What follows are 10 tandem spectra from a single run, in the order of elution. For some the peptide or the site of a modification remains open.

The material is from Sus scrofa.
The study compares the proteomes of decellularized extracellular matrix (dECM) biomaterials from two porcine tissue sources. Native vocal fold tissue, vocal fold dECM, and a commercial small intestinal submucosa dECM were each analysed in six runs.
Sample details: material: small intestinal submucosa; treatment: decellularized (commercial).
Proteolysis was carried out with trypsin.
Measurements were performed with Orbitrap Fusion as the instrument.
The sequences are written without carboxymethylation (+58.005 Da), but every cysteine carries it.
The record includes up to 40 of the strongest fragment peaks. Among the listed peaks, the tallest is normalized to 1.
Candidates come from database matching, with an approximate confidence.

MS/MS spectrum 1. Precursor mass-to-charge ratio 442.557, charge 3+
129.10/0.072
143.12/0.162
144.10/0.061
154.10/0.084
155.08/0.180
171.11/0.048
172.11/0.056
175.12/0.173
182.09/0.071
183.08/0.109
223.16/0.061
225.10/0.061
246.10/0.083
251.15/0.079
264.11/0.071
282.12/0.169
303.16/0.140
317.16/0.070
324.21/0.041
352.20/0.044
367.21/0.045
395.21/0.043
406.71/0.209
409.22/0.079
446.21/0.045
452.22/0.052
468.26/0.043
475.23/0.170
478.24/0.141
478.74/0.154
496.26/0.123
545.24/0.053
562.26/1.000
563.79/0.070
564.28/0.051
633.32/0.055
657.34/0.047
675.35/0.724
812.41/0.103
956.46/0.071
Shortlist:
- QAGLGSHLSGNER (0.99)
Modifications: none; Calculated mass: 1324.6484 Da; Intensity explained: 80%; Cleavages seen: 7 of 12; Stretches of unproven order: Q1-A2, G3-L4, G5-S6, G10-E12
Annotation:
- int. GL-28, 143.12
- int. GL, 171.11
- a2, 172.11
- y1, 175.12
- b2-18, 182.09
- b2-17, 183.08
- int. HL-28, 223.16
- int. SH, 225.10
- int. HL, 251.15
- int. GSH-18, 264.11
- int. GSH, 282.12
- b7-18^2, 317.16
- b4-18, 352.20
- int. LGSH, 395.21
- y7^2, 406.71
- b5-18, 409.22
- y4, 475.23
- y9^2, 478.74
- b6-18, 496.26
- y5-17, 545.24
- y5, 562.26
- y11^2, 563.79
- b7-18, 633.32
- y6-18, 657.34
- y6, 675.35
- y7, 812.41
- y9, 956.46

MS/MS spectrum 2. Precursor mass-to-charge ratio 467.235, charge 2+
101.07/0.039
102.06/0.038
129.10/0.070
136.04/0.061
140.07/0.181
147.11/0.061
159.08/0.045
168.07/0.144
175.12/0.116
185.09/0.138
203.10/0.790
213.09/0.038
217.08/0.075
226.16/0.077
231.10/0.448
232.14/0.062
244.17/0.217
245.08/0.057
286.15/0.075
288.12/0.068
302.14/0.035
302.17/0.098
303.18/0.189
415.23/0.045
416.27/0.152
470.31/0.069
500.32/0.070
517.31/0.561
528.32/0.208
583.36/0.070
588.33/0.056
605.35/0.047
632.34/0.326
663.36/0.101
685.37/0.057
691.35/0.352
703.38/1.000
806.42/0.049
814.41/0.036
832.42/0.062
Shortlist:
- TEADTIAGR (0.99)
Modifications: none; Calculated mass: 932.4563 Da; Intensity explained: 65%; Cleavages seen: 8 of 8; From protein: Olfactomedin like 3 (OLFML3, H6UWK6); Protein positions: 78-86; Stretches of unproven order: none
Annotation:
- Imm-E, 102.06
- y1, 175.12
- a2, 203.10
- b2-18, 213.09
- int. DT, 217.08
- b2, 231.10
- y2, 232.14
- y3-17, 286.15
- int. ADT, 288.12
- b3, 302.14
- y3, 303.18
- y4, 416.27
- y5, 517.31
- y6, 632.34
- y7-18, 685.37
- y7, 703.38
- y8-18, 814.41
- y8, 832.42

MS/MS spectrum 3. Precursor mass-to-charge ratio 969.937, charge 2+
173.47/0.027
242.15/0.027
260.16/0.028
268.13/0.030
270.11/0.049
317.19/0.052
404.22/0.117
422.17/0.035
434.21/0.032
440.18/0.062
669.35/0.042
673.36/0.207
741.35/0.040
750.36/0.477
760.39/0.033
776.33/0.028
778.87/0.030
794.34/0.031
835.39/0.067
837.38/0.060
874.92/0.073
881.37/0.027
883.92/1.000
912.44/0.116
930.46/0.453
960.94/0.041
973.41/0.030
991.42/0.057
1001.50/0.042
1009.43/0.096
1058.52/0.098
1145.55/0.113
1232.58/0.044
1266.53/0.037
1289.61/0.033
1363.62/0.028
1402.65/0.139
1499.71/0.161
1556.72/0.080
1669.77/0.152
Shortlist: unknown

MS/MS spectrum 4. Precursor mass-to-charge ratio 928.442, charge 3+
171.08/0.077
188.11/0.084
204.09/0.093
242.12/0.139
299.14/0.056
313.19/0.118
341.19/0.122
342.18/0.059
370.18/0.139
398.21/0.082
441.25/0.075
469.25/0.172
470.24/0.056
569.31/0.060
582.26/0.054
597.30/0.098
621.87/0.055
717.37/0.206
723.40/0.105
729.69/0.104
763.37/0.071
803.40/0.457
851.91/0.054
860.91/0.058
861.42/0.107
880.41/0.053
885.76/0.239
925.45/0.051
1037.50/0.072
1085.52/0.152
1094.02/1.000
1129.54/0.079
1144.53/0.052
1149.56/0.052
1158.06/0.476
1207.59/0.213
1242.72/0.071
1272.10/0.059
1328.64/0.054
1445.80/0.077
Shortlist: no reliable match

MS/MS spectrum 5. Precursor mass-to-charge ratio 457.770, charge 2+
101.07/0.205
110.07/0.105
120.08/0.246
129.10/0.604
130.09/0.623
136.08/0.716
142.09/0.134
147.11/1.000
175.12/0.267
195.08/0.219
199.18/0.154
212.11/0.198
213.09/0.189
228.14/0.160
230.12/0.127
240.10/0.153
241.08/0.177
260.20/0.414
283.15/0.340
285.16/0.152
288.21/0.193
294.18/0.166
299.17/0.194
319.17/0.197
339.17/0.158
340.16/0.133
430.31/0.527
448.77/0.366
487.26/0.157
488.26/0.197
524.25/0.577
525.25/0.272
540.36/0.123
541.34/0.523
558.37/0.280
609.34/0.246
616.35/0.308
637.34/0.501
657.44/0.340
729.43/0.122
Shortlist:
- QEVQGLIK (0.99)
Modifications: none; Calculated mass: 913.5233 Da; Intensity explained: 61%; Cleavages seen: 5 of 7; Stretches of unproven order: Q1-E2, G5-L6
Annotation:
- a1, 101.07
- y1-18, 129.10
- y1-17, 130.09
- y1, 147.11
- int. VQ, 228.14
- a2, 230.12
- b2-18, 240.10
- b2-17, 241.08
- y2, 260.20
- int. VQG, 285.16
- int. QGL, 299.17
- b3-18, 339.17
- b3-17, 340.16
- y4, 430.31
- precursor-18^2, 448.77
- b5-18, 524.25
- y5-17, 541.34
- y5, 558.37
- b6-18, 637.34
- y6, 657.44

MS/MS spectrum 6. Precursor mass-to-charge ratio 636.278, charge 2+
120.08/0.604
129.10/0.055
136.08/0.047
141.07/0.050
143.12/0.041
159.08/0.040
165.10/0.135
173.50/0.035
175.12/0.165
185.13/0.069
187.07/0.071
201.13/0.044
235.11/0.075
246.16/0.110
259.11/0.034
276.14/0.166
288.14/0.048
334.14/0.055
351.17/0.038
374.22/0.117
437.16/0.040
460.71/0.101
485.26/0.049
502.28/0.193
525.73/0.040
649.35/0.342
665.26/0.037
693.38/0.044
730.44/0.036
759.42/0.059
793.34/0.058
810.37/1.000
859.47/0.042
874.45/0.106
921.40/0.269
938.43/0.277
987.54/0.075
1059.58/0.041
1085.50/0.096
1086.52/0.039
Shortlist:
- ADFQCFQQAR (0.99)
Modifications: only the fixed ones; Calculated mass: 1270.5401 Da; Intensity explained: 74%; Cleavages seen: 8 of 9; Stretches of unproven order: A1-D2
Annotation:
- Imm-F, 120.08
- a2, 159.08
- y1, 175.12
- b2, 187.07
- y2, 246.16
- int. FQ, 276.14
- b3, 334.14
- y3, 374.22
- int. FQC, 437.16
- y4-17, 485.26
- y4, 502.28
- y5, 649.35
- y6-17, 793.34
- y6, 810.37
- y7-17, 921.40
- y7, 938.43
- y8, 1085.50

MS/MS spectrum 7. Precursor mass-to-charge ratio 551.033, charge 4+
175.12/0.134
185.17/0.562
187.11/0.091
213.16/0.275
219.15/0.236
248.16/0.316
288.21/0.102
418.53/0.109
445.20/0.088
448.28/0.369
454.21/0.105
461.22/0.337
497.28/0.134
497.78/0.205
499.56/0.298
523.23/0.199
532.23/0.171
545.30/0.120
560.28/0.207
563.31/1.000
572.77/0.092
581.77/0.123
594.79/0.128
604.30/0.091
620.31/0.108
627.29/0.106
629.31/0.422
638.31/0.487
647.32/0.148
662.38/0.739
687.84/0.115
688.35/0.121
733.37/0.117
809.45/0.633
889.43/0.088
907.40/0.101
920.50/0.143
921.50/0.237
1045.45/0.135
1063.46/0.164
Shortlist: none found

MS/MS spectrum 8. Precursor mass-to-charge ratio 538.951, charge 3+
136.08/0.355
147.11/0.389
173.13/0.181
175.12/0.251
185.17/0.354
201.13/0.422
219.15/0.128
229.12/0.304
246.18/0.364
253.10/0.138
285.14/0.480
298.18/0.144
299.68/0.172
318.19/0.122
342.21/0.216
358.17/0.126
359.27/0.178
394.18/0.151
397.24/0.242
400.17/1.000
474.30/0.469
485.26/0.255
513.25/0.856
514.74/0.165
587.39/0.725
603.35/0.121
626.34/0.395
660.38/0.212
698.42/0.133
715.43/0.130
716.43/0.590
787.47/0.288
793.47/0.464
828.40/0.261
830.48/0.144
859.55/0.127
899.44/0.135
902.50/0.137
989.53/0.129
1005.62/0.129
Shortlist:
- FHDIISDAEIDIVK (0.99)
Modifications: none; Calculated mass: 1613.8301 Da; Intensity explained: 71%; Cleavages seen: 12 of 13; Stretches of unproven order: F1-H2
Annotation:
- y1, 147.11
- int. IS-28, 173.13
- int. IS, 201.13
- int. DI, 229.12
- y2, 246.18
- int. HD, 253.10
- b2, 285.14
- int. DII, 342.21
- int. EID, 358.17
- y3, 359.27
- b3, 400.17
- y4, 474.30
- a4, 485.26
- b4, 513.25
- y5, 587.39
- b5, 626.34
- y6-18, 698.42
- y6, 716.43
- y7, 787.47
- b7, 828.40
- b8, 899.44
- y8, 902.50
- y9, 989.53

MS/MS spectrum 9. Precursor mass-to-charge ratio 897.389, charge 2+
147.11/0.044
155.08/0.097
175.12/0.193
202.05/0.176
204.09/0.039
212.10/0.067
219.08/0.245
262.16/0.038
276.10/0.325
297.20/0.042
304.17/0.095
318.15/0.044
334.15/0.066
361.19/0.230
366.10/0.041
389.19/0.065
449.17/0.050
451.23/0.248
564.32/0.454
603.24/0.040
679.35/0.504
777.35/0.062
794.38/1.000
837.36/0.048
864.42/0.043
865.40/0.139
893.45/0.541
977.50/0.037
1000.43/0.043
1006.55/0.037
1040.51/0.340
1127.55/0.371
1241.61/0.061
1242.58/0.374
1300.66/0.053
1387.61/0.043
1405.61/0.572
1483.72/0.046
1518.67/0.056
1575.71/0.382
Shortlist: unidentified

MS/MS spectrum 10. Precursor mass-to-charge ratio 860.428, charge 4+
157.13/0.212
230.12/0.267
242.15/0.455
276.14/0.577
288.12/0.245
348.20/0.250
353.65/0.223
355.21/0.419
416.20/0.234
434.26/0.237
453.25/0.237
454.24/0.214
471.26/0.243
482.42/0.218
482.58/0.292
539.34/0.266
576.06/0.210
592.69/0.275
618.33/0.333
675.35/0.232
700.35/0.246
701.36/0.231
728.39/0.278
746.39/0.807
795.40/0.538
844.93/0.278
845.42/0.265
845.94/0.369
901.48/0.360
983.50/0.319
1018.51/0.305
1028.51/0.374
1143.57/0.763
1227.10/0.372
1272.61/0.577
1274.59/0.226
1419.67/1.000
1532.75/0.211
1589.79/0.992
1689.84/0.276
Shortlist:
- FQSAAIGALQEASEAYLVGLFEDTNLCAIHAK (0.90)
Modifications: only the fixed ones; Calculated mass: 3437.6813 Da; Intensity explained: 69%; Cleavages seen: 16 of 31; Stretches of unproven order: F1-Q2, S3-I6, L9-E14, A15-Y16, T24-L26, A28-I29, H30-K32
Annotation:
- int. SAA, 230.12
- int. LQ, 242.15
- b2, 276.14
- int. EAS, 288.12
- int. AYL, 348.20
- y3, 355.21
- b4-18, 416.20
- y5, 539.34
- b6, 618.33
- b7, 675.35
- y6, 700.35
- b8-18, 728.39
- b8, 746.39
- y14^2, 795.40
- y15^2, 844.93
- y16^2, 901.48
- y18^2, 1018.51
- y9, 1028.51
- y10, 1143.57
- y11, 1272.61
- y12, 1419.67
- y13, 1532.75
- y14, 1589.79